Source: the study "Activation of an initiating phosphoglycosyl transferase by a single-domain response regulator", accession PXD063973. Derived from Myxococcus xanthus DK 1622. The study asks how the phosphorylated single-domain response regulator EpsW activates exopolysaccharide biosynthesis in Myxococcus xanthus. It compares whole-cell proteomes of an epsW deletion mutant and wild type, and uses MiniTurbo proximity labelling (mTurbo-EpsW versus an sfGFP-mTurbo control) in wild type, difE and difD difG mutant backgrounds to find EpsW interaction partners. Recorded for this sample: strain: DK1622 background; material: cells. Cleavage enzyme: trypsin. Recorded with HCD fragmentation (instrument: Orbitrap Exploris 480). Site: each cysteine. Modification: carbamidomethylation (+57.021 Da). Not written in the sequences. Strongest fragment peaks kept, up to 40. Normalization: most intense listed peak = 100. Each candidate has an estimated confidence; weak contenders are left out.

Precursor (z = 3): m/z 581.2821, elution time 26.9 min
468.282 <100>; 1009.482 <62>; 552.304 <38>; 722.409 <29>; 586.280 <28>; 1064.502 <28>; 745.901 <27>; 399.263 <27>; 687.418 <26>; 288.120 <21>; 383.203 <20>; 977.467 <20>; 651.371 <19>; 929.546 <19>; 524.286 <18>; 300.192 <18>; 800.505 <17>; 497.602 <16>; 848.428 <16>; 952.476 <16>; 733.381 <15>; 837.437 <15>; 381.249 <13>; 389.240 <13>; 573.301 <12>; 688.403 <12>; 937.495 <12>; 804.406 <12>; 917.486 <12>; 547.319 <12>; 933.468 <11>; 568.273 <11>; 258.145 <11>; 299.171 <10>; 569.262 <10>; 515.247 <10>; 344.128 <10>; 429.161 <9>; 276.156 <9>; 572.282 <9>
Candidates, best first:
1) SEALNAFGN[Deamidated]DAVYIEK | firm
Theoretical neutral mass: 1740.8206 Da; Error: +2.2 ppm; Matched intensity: 36%; Bonds covered: 10 of 15; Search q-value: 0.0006; Protein match: Propionyl-CoA carboxylase, alpha subunit (pccA, Q1DDA2); Position in protein: 188-203; Neutral mass: 1740.824 Da; Order not fixed by the main ion series: S1-A3, L4-N5, G8-N9, E15-K16
Matched peaks:
- 276.16: y2
- 389.24: y3
- 552.30: y4
- 651.37: y5
- 722.41: y6
- 837.44: y7
- 1009.48: y9
- 288.12: b3
- 515.25: b5
- 586.28: b6
- 258.15: y2-H2O
- 568.27: b6-H2O
- 569.26: b6-NH3
- 299.17: internal-ALN